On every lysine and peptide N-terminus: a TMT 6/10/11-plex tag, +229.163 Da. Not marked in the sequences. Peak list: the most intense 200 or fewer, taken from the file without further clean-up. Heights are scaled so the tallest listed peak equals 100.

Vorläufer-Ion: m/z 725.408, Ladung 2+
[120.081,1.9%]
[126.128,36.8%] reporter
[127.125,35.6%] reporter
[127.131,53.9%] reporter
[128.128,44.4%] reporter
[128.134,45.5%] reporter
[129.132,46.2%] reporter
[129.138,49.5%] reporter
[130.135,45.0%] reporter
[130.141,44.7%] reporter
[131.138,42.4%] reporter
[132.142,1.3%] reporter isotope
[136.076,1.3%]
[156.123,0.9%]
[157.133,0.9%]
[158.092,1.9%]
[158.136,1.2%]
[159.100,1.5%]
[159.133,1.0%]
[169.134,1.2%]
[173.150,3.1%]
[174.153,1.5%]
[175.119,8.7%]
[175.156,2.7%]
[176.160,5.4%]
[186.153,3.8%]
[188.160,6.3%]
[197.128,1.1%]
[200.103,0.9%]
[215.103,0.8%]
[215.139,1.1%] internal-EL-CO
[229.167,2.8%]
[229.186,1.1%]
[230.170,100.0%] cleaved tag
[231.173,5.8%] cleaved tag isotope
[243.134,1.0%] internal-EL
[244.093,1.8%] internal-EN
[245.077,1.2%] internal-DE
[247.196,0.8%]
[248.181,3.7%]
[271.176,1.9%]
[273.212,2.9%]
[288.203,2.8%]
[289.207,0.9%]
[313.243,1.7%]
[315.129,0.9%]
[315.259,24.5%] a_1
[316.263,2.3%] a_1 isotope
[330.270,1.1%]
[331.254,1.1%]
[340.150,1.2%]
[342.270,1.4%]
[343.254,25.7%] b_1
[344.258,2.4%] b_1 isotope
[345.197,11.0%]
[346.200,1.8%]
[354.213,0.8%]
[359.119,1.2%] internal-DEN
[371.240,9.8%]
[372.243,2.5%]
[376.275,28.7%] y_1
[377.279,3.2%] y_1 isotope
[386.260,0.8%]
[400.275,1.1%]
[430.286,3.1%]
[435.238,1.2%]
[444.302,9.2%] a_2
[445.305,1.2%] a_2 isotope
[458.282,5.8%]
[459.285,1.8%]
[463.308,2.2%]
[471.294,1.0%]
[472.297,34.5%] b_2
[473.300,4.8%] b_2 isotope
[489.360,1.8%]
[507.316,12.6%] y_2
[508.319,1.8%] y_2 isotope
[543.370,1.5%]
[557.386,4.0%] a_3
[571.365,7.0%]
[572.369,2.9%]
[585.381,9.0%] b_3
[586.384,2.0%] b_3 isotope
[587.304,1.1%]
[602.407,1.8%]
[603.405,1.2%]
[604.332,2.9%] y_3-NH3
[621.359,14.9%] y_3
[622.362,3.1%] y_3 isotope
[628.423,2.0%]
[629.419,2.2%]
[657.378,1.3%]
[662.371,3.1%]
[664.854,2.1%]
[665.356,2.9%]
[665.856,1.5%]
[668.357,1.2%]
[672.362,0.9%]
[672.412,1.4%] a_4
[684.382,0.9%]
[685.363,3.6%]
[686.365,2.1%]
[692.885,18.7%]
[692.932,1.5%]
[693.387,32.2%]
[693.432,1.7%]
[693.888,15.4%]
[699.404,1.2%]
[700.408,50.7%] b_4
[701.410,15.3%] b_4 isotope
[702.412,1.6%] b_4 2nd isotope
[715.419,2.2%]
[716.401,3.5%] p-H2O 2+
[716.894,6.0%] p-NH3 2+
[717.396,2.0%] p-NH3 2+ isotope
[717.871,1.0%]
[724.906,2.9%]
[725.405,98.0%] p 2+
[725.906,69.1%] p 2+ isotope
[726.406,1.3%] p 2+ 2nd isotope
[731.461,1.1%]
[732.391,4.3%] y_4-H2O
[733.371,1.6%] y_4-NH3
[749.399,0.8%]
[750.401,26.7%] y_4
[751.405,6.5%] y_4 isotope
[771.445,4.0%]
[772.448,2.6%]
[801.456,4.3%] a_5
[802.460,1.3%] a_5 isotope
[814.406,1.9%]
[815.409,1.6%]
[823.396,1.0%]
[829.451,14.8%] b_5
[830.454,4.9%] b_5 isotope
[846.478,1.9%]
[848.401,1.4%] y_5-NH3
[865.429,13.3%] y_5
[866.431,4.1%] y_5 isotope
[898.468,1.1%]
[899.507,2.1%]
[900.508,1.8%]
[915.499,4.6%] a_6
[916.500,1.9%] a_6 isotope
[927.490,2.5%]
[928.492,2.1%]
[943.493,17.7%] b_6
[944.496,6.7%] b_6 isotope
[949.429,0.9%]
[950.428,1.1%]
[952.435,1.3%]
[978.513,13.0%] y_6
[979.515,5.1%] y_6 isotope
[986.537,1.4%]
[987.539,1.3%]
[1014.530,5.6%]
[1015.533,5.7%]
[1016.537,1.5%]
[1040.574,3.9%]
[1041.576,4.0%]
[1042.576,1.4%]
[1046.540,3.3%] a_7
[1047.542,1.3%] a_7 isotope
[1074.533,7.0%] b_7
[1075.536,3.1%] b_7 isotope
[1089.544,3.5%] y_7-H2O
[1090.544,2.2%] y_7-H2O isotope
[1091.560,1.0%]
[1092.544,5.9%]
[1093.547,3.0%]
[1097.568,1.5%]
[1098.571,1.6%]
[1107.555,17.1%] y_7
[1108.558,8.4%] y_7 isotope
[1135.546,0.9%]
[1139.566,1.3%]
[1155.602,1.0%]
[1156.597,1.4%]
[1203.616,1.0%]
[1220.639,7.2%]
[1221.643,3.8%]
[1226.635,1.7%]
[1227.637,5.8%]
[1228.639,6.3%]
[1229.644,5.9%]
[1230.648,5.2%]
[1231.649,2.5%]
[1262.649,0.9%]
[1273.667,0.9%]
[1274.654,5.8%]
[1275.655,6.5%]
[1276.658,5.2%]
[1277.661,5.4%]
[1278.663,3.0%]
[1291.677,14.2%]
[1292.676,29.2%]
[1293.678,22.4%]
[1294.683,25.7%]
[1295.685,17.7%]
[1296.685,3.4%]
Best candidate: IELDENMK - secure
PTMs: only the fixed ones
Calculated mass: 1448.7951 Da
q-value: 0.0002
Protein's organism: Drosophila melanogaster
Neutral mass: 1448.801 Da
Order not fixed by the main ion series: none
Another precursor seems to contribute: DLLEAQDM[Oxidation]IR, charge 2, m/z 724.89; its peaks: 175.119: y_1, 288.203: y_2, 435.238: y_3, 458.282: b_2, 571.365: b_3, 771.445: b_5, 899.507: b_6, 1014.530: b_7, 1274.654: b_9

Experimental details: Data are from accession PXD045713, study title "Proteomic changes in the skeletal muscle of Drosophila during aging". The origin of the sample is Drosophila melanogaster. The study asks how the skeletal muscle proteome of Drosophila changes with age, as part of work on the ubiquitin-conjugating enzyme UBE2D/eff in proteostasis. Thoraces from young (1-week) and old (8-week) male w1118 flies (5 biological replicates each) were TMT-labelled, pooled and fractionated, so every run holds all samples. Sample conditions: run type: fraction series; strain: w1118; material: thorax (skeletal muscle), male; mixed conditions: age 1 week and 8 weeks; fraction: 10. Proteolysis: trypsin. Data were collected with HCD fragmentation on Orbitrap Fusion.